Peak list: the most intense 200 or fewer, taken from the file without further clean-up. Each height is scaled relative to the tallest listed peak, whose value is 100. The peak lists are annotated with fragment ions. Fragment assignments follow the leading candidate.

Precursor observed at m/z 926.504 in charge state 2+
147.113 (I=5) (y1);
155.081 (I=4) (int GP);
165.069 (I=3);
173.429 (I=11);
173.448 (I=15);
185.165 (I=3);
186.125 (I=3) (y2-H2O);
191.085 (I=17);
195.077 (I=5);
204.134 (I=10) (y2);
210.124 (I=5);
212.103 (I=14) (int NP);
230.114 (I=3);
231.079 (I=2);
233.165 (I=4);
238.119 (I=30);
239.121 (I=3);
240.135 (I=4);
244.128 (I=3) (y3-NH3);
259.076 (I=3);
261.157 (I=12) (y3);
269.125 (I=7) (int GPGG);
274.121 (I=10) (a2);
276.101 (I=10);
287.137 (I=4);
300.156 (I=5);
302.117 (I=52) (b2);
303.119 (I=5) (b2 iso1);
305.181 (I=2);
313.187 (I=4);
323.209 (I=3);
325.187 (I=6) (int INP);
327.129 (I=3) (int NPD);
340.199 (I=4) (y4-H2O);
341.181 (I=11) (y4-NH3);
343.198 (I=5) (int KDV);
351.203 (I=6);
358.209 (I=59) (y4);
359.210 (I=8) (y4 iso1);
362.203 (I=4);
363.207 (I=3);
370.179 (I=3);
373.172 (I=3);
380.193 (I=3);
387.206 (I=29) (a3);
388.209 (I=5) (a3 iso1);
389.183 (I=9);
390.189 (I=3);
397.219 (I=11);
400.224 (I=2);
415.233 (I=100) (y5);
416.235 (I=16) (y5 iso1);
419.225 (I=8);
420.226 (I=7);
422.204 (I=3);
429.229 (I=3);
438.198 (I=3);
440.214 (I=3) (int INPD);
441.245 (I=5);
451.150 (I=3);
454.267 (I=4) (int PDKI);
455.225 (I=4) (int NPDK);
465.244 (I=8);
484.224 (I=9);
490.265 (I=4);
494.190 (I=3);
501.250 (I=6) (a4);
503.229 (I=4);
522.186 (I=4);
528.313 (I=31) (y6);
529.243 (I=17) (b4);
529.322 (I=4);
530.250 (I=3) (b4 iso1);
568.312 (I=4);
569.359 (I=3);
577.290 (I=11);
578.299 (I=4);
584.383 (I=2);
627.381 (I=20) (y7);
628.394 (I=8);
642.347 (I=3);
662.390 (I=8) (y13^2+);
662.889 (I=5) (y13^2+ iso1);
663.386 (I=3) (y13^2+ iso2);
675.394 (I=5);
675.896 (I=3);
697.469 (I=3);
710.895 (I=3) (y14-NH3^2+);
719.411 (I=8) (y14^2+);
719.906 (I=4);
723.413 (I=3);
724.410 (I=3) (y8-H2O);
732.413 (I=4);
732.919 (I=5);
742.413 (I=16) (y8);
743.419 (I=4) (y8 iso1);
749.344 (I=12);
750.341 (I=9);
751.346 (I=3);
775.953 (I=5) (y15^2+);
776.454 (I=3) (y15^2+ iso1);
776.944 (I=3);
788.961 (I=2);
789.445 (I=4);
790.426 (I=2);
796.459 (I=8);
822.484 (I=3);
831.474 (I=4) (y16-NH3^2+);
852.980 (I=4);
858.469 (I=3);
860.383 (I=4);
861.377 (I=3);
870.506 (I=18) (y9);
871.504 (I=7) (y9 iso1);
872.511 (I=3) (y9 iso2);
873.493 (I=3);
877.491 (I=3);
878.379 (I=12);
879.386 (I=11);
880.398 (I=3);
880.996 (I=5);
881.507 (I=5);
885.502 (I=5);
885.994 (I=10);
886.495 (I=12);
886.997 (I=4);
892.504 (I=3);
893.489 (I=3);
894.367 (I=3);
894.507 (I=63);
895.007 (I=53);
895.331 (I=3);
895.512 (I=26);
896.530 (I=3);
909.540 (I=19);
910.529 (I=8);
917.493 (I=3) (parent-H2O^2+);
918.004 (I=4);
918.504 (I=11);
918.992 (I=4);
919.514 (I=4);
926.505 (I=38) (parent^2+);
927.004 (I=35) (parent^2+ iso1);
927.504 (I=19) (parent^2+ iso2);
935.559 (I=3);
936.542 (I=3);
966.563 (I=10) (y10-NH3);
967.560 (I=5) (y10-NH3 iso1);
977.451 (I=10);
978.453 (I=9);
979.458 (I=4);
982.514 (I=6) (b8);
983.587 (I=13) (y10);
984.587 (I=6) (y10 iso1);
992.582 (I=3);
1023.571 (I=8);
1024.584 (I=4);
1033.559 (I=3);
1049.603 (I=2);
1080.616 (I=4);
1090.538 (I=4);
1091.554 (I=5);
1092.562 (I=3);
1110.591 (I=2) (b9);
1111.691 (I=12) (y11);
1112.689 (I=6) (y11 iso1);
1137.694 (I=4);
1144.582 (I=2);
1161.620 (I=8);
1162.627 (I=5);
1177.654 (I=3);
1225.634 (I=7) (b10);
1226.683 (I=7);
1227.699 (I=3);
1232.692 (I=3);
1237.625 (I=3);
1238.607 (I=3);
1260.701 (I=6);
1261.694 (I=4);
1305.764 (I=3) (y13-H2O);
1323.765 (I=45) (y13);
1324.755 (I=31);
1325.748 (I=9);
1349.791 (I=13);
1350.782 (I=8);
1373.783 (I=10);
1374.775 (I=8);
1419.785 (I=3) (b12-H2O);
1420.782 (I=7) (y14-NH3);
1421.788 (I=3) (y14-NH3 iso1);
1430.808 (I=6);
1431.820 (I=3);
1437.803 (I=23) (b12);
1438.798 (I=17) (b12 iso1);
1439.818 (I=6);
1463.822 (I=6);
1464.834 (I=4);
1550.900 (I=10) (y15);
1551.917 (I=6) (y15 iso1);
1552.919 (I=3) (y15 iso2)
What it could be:
* [Acetyl]-MQINPDKIKDVIGPGGK | fairly confident
Modifications: acetylation on the N-terminus; Formula: C81H138N22O25S; Monoisotopic mass: 1850.9924 Da; Share of listed intensity explained: 49%; Cleavages seen: 14 of 16; Protein: Polyribonucleotide nucleotidyltransferase (pnp, Q18BI4); Observed mass: 1850.993 Da

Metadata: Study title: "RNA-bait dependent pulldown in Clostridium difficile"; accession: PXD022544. Material from Clostridioides difficile 630 was analysed. RNA-binding proteins of Clostridium difficile strain 630 were captured from cell lysate with biotinylated bait RNAs on streptavidin beads and identified by mass spectrometry. The sample: strain: 630; material: cell lysate; extract: RNA-bait pull-down eluate (streptavidin beads). enzyme=trypsin. The mass spectrometer used was Orbitrap Fusion, with HCD as the fragmentation method.